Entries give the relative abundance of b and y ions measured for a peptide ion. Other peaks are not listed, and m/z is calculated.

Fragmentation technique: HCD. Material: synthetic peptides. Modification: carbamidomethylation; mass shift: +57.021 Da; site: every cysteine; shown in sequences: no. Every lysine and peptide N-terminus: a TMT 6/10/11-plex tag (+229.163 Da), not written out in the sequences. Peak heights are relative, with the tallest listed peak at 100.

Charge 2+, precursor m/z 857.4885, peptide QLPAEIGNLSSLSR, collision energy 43
175.119 / 18% y1, 262.151 / 5% y2, 358.229 / 100% b1, 375.235 / 3% y3,
462.267 / 4% y4, 471.313 / 26% b2, 549.299 / 4% y5, 568.366 / 1% b3,
639.403 / 7% b4, 662.383 / 3% y6, 768.445 / 16% b5, 776.426 / 1% y7,
833.448 / 5% y8, 881.529 / 3% b6, 938.551 / 2% b7, 946.532 / 8% y9,
1052.594 / 3% b8, 1075.574 / 2% y10, 1146.611 / 2% y11, 1243.664 / 11% y12,
1356.748 / 3% y13

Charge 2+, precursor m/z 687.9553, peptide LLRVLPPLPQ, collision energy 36
147.076 / 16% y1, 244.129 / 100% y2, 343.254 / 2% b1, 412.800 / 5% b5²⁺,
461.326 / 20% b6²⁺, 509.852 / 27% b7²⁺, 551.319 / 11% y5, 566.394 / 19% b8²⁺,
612.439 / 2% b3, 614.921 / 2% b9²⁺, 711.508 / 2% b4, 824.592 / 6% b5,
1131.781 / 15% b8

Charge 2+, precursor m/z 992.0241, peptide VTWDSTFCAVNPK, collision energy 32
329.239 / 28% b1, 376.276 / 14% y1, 430.286 / 16% b2, 473.328 / 100% y2,
587.371 / 35% y3, 616.366 / 7% b3, 686.440 / 9% y4, 731.393 / 40% b4,
757.477 / 8% y5, 818.425 / 8% b5, 917.508 / 9% y6, 919.472 / 11% b6,
1064.576 / 6% y7, 1066.541 / 9% b7, 1165.624 / 3% y8, 1226.571 / 10% b8,
1252.656 / 13% y9, 1297.608 / 14% b9, 1367.683 / 5% y10, 1396.677 / 15% b10,
1510.720 / 17% b11, 1553.762 / 3% y11, 1654.810 / 5% y12

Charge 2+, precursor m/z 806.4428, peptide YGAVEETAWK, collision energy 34
376.276 / 100% y1, 393.234 / 66% b1, 450.255 / 32% b2, 521.292 / 76% b3,
562.355 / 76% y2, 620.361 / 50% b4, 633.392 / 38% y3, 734.440 / 45% y4,
749.403 / 49% b5, 863.482 / 33% y5, 878.446 / 46% b6, 979.493 / 31% b7,
992.525 / 42% y6, 1050.531 / 36% b8, 1091.593 / 22% y7, 1162.631 / 9% y8,
1219.652 / 34% y9, 1236.610 / 12% b9

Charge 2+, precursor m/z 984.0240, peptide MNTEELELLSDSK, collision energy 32
361.211 / 24% b1, 376.276 / 21% y1, 463.308 / 100% y2, 475.254 / 16% b2,
576.301 / 11% b3, 578.335 / 13% y3, 665.367 / 36% y4, 705.344 / 22% b4,
778.451 / 26% y5, 834.386 / 35% b5, 891.535 / 26% y6, 947.471 / 23% b6,
1020.577 / 19% y7, 1076.513 / 42% b7, 1133.661 / 17% y8, 1189.597 / 31% b8,
1262.704 / 12% y9, 1302.681 / 20% b9, 1389.713 / 6% b10, 1391.747 / 7% y10,
1492.794 / 6% y11, 1504.740 / 32% b11, 1591.772 / 3% b12, 1606.837 / 9% y12

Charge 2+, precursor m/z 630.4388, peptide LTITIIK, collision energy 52
343.254 / 100% b1, 376.276 / 58% y1, 444.302 / 79% b2, 489.360 / 28% y2,
557.386 / 26% b3, 602.444 / 7% y3, 658.434 / 25% b4, 703.492 / 6% y4,
771.518 / 2% b5, 816.576 / 2% y5, 917.623 / 1% y6